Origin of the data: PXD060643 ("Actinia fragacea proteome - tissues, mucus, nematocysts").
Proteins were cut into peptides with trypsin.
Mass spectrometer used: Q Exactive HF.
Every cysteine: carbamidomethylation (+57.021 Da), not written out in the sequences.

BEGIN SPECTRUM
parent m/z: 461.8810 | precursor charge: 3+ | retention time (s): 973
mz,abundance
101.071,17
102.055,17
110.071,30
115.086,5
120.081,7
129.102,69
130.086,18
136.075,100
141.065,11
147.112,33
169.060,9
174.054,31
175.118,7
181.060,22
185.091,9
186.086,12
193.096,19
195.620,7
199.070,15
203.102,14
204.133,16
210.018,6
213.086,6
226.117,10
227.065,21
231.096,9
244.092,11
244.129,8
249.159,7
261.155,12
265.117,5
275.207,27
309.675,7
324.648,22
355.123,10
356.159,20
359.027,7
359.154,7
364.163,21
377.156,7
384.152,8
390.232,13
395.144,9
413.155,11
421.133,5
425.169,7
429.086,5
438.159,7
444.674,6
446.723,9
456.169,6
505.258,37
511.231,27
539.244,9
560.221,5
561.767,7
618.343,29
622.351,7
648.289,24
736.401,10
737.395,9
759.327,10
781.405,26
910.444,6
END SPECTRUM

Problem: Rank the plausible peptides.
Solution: EDQTEYLDDKK
Estimated probability: 99%

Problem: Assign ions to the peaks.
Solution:
  101.071 imm. Q
  102.055 a1
  129.102 y1-H2O
  130.086 y1-NH3
  136.075 imm. Y
  147.112 y1
  195.620 y3(2+)
  227.065 b2-H2O
  244.129 y4-H2O(2+)
  275.207 y2
  309.675 y5(2+)
  355.123 b3-H2O
  359.154 int(QTE)
  390.232 y3
  446.723 y7-H2O(2+)
  456.169 b4-H2O
  505.258 y4
  561.767 y9-NH3(2+)
  618.343 y5
  781.405 y6
  910.444 y7

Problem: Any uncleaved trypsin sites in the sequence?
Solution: The chain stayed uncut after K10, which makes 1.

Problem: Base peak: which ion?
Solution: That peak, m/z 136.075, is imm. Y: the immonium ion of tyrosine.

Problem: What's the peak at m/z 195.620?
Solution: The signal at m/z 195.620 is annotated y3(2+): the last 3 residues (DKK), charge 2+.

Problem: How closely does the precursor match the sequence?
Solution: Error in ppm: +0.7 (calculated m/z 461.8807).